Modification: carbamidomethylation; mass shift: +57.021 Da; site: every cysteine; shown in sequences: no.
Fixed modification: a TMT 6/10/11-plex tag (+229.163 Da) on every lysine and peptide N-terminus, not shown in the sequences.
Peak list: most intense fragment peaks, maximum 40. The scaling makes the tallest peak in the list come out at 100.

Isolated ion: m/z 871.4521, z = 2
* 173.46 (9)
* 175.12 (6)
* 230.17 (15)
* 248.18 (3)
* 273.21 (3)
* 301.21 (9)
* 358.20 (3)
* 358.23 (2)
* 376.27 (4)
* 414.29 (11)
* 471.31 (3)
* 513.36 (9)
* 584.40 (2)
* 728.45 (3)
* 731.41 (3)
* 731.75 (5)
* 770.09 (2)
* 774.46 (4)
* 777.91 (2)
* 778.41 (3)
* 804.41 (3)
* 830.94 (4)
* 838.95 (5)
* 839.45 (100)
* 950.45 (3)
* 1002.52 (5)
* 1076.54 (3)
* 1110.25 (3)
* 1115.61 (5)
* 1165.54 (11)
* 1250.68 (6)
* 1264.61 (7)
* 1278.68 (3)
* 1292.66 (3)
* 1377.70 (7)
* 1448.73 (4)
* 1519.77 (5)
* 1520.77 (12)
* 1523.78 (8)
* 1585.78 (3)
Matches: {"ALVSQCNLYM[+15.9949]AAR": "99%"}
Modifications: oxidation on M10 | Calculated mass: 1740.8854 Da | Error: +2.4 ppm | Matched intensity: 68% | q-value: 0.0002 | Protein match: Cysteine--tRNA ligase, cytoplasmic (CARS1, P49589) | Protein's organism: Homo sapiens | Precursor neutral mass: 1740.890 Da | Residues whose order the peaks leave open: S4-Q5, C6-N7, M10-A12
Ions assigned:
* 173.46 (9) "?"
* 175.12 (6) "y1+"
* 230.17 (15) "cleaved tag"
* 248.18 (3) "?"
* 273.21 (3) "a1+"
* 301.21 (9) "b1+"
* 358.20 (3) "?"
* 358.23 (2) "?"
* 376.27 (4) "?"
* 414.29 (11) "b2+"
* 471.31 (3) "?"
* 513.36 (9) "b3+"
* 584.40 (2) "?"
* 728.45 (3) "b5+"
* 731.41 (3) "?"
* 731.75 (5) "?"
* 770.09 (2) "?"
* 774.46 (4) "?"
* 777.91 (2) "?"
* 778.41 (3) "?"
* 804.41 (3) "?"
* 830.94 (4) "?"
* 838.95 (5) "?"
* 839.45 (100) "parent-CH4SO++"
* 950.45 (3) "y8-CH4SO+"
* 1002.52 (5) "b7+"
* 1076.54 (3) "?"
* 1110.25 (3) "?"
* 1115.61 (5) "b8+"
* 1165.54 (11) "y10-CH4SO+"
* 1250.68 (6) "a9+"
* 1264.61 (7) "y11-CH4SO+"
* 1278.68 (3) "b9+"
* 1292.66 (3) "?"
* 1377.70 (7) "y12-CH4SO+"
* 1448.73 (4) "?"
* 1519.77 (5) "?"
* 1520.77 (12) "?"
* 1523.78 (8) "?"
* 1585.78 (3) "?"

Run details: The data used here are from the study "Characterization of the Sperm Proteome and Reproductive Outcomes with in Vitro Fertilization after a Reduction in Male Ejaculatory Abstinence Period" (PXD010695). Derived from Homo sapiens. Peptides were generated by digestion with trypsin. The mass spectrometer used was Orbitrap Fusion, with HCD as the fragmentation method.